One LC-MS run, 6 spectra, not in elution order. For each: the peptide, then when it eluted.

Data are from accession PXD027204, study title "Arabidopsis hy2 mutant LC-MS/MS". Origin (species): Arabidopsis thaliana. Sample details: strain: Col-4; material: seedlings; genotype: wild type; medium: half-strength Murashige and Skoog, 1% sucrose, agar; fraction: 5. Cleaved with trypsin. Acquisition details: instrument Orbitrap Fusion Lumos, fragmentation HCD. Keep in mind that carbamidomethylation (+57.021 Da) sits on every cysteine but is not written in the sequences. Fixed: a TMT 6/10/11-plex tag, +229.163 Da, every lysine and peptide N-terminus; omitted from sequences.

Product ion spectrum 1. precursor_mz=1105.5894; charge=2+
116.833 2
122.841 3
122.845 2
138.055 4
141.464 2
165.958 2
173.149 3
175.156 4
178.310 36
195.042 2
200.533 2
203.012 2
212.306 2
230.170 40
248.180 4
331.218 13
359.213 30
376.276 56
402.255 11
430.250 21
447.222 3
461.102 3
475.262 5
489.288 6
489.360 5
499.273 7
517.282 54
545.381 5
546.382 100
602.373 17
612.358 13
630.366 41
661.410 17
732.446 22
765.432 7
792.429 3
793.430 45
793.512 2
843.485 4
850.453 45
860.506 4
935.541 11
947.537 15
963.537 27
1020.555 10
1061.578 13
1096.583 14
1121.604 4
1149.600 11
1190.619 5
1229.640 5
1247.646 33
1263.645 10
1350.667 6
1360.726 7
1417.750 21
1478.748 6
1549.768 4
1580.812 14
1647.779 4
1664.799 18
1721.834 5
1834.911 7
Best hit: EASLYGLGENSQAN(deam)GIK, 99%
Fragment ions: 376.276 is y1, 489.360 is y2, 546.382 is y3, 661.410 is y4, 732.446 is y5, 860.506 is y6, 947.537 is y7, 1061.578 is y8, 1190.619 is y9, 1247.646 is y10, 1360.726 is y11, 1417.750 is y12, 1580.812 is y13, 359.213 is b1, 430.250 is b2, 517.282 is b3, 630.366 is b4, 793.430 is b5, 850.453 is b6, 963.537 is b7, 1020.555 is b8, 1149.600 is b9, 1263.645 is b10, 1350.667 is b11, 1549.768 is b13, 1664.799 is b14, 1721.834 is b15, 1834.911 is b16, 843.485 is y6-NH3, 1229.640 is y10-H2O, 499.273 is b3-H2O, 612.358 is b4-H2O, 1647.779 is b14-NH3, 331.218 is a1, 402.255 is a2, 489.288 is a3, 602.373 is a4, 765.432 is a5, 935.541 is a7, 1121.604 is a9, 1096.583 is parent-H2O^2, 230.170 is intact tag
Eluted at 72.8 min

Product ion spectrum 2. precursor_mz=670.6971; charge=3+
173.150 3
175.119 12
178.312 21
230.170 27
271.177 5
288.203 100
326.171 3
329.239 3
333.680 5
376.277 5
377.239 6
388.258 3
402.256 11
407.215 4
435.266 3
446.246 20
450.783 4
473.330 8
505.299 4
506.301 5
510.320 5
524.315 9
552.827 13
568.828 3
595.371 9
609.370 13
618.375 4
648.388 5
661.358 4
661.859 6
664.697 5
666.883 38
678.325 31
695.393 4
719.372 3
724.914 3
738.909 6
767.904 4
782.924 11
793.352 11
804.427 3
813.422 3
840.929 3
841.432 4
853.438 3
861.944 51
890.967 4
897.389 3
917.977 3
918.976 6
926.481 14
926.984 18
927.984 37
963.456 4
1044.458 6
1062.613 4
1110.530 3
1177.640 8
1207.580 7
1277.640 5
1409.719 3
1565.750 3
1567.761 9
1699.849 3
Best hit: TDKPFGIN(deam)GSMDLR, 99%
Fragment ions: 175.119 is y1, 288.203 is y2, 678.325 is y6, 793.352 is y7, 963.456 is y9, 1110.530 is y10, 1207.580 is y11, 782.924 is y12^2, 446.246 is b2, 402.256 is b3^2, 450.783 is b4^2, 524.315 is b5^2, 552.827 is b6^2, 609.370 is b7^2, 666.883 is b8^2, 695.393 is b9^2, 738.909 is b10^2, 804.427 is b11^2, 861.944 is b12^2, 271.177 is y2-NH3, 853.438 is b12-NH3^2, 664.697 is parent-H2O^3, 230.170 is intact tag
Eluted at 75.3 min

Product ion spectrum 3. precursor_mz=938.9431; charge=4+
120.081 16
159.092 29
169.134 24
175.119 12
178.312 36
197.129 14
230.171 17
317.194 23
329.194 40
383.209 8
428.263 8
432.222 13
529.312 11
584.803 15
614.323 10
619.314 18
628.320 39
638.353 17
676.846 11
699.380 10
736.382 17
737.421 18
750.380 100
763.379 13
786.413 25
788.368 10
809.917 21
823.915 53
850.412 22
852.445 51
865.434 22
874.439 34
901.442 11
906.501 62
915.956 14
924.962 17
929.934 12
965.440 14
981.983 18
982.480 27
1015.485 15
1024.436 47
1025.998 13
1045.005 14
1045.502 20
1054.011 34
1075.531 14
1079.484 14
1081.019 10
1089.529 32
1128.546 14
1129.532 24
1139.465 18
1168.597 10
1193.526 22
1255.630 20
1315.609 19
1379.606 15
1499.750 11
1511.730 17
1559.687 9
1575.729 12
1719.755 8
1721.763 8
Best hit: YRPASSYNSPFFTTNSGAPVWNNN(deam)SSM(ox)TVGPR, 95%
Fragment ions: 175.119 is y1, 329.194 is y3, 428.263 is y4, 529.312 is y5, 763.379 is y7, 850.412 is y8, 965.440 is y9, 1079.484 is y10, 1193.526 is y11, 1379.606 is y12, 1575.729 is y14, 788.368 is y14^2, 1168.597 is b8, 584.803 is b8^2, 1255.630 is b9, 628.320 is b9^2, 676.846 is b10^2, 1499.750 is b11, 750.380 is b11^2, 823.915 is b12^2, 874.439 is b13^2, 924.962 is b14^2, 981.983 is b15^2, 1054.011 is b17^2, 1089.529 is b18^2, 699.380 is y7-CH4SO, 786.413 is y8-CH4SO, 901.442 is y9-CH4SO, 1015.485 is y10-CH4SO, 1129.532 is y11-CH4SO, 1315.609 is y12-CH4SO, 1511.730 is y14-CH4SO, 619.314 is b9-H2O^2, 865.434 is b13-H2O^2, 915.956 is b14-H2O^2, 1045.005 is b17-H2O^2, 1045.502 is b17-NH3^2, 1081.019 is b18-NH3^2, 169.134 is int(PV-CO), 197.129 is int(PV), 383.209 is int(PVW), 120.081 is F immonium, 159.092 is W immonium, 230.171 is intact tag, 982.480 is b15^2 iso1
Eluted at 85.2 min

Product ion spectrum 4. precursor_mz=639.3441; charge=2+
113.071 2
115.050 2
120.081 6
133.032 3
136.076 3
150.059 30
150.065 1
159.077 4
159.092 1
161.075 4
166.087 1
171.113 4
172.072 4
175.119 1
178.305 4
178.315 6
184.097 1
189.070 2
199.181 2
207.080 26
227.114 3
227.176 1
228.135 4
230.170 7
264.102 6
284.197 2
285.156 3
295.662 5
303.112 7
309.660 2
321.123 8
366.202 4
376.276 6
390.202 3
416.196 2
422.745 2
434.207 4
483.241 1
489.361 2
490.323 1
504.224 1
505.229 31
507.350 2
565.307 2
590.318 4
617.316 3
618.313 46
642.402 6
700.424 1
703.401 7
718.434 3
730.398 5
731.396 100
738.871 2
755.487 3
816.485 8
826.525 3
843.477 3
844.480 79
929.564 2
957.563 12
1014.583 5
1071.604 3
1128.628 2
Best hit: CDILLLGGGM, 99%
Fragment ions: 150.059 is y1, 207.080 is y2, 264.102 is y3, 321.123 is y4, 434.207 is y5, 390.202 is b1, 505.229 is b2, 618.313 is b3, 731.396 is b4, 844.480 is b5, 957.563 is b6, 1014.583 is b7, 1071.604 is b8, 1128.628 is b9, 189.070 is y2-H2O, 303.112 is y4-H2O, 590.318 is a3, 703.401 is a4, 816.485 is a5, 929.564 is a6, 115.050 is int(GG), 171.113 is int(LG), 172.072 is int(GGG), 199.181 is int(IL-CO), 227.176 is int(IL), 228.135 is int(LGG), 284.197 is int(LLG), 285.156 is int(LGGG), 230.170 is intact tag
Eluted at 98.6 min

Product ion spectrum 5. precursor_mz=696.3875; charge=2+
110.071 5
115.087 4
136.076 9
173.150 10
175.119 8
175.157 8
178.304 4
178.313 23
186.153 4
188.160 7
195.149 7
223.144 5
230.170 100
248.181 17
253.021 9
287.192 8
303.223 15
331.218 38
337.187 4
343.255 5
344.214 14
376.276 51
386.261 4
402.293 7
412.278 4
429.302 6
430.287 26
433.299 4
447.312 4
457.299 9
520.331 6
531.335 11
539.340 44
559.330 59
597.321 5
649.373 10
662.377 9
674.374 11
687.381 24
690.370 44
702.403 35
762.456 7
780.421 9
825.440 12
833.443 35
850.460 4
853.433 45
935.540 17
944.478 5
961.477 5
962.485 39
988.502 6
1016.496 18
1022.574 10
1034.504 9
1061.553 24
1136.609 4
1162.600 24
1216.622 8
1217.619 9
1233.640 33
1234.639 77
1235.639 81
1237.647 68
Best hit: TVEMYYK, 99%
Fragment ions: 376.276 is y1, 539.340 is y2, 702.403 is y3, 833.443 is y4, 962.485 is y5, 1061.553 is y6, 331.218 is b1, 430.287 is b2, 559.330 is b3, 690.370 is b4, 853.433 is b5, 1016.496 is b6, 944.478 is y5-H2O, 412.278 is b2-H2O, 303.223 is a1, 402.293 is a2, 531.335 is a3, 662.377 is a4, 825.440 is a5, 988.502 is a6, 687.381 is parent-H2O^2, 136.076 is Y immonium, 230.170 is intact tag
Eluted at 57.2 min

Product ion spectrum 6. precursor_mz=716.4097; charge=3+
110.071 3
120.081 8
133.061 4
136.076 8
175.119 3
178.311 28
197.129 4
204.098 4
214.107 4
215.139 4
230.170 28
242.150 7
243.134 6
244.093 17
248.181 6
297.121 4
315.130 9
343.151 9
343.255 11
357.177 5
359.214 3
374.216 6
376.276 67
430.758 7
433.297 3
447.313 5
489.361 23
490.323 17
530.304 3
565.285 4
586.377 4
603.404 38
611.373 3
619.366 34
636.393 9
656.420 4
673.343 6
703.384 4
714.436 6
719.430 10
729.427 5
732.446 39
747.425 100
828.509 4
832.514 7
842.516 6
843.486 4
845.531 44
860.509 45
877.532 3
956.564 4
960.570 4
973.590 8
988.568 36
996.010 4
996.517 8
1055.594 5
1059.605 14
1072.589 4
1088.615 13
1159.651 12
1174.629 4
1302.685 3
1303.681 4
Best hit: LFEQIQAN(deam)QLENLK, 99%
Fragment ions: 376.276 is y1, 489.361 is y2, 603.404 is y3, 732.446 is y4, 845.531 is y5, 973.590 is y6, 1088.615 is y7, 1159.651 is y8, 343.255 is b1, 490.323 is b2, 619.366 is b3, 747.425 is b4, 860.509 is b5, 988.568 is b6, 1059.605 is b7, 1174.629 is b8, 1302.685 is b9, 586.377 is y3-NH3, 714.436 is y4-H2O, 828.509 is y5-NH3, 956.564 is y6-NH3, 843.486 is b5-NH3, 719.430 is a4, 832.514 is a5, 960.570 is a6, 215.139 is int(LE-CO), 242.150 is int(QI), 243.134 is int(LE), 244.093 is int(N(deam)Q), 315.130 is int(QAN(deam)), 357.177 is int(N(deam)QL), 120.081 is F immonium, 230.170 is intact tag, 1303.681 is b9 iso1
Eluted at 92.4 min